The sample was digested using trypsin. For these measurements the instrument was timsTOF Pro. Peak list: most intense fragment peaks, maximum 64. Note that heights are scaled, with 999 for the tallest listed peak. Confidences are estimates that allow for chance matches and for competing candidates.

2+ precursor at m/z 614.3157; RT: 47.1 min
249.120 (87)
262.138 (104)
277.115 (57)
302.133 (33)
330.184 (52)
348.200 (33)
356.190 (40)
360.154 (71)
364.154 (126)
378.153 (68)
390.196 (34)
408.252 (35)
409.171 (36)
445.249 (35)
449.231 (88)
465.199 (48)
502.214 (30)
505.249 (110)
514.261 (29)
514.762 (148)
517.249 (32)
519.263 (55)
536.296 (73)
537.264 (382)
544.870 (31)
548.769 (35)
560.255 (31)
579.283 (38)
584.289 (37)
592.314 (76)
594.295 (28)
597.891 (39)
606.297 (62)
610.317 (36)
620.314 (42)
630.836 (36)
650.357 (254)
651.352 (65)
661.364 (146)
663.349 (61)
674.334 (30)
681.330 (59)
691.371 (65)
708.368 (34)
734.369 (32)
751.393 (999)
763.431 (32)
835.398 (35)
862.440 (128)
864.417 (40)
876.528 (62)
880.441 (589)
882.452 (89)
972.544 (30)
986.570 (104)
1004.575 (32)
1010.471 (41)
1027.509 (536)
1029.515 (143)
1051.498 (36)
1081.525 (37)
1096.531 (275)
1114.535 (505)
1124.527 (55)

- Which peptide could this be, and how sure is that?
  1. LSFETLFQDK: 99%

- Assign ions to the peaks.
  262.138 → y2
330.184 → b3-H2O
390.196 → y3
465.199 → internal-SFET
505.249 → y8-H2O²⁺
514.261 → y8²⁺
519.263 → y4-H2O
537.264 → y4
548.769 → y9-H2O²⁺
650.357 → y5
691.371 → b6
734.369 → y6-NH3
751.393 → y6
862.440 → y7-H2O
880.441 → y7
1010.471 → y8-NH3
1027.509 → y8
1081.525 → b9
1096.531 → y9-H2O
1114.535 → y9

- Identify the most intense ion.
  Peak at m/z 751.393, assigned y6: the last 6 residues (TLFQDK), charge 1+.

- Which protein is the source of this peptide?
  D-3-phosphoglycerate dehydrogenase (SAMN05444388_10830, A0A1M5R7Q5), residues 260 to 269 (other genes whose proteins hold it: 1).

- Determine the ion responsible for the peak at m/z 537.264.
  Peak m/z 537.264 -> y4: the last 4 residues (FQDK), charge 1+.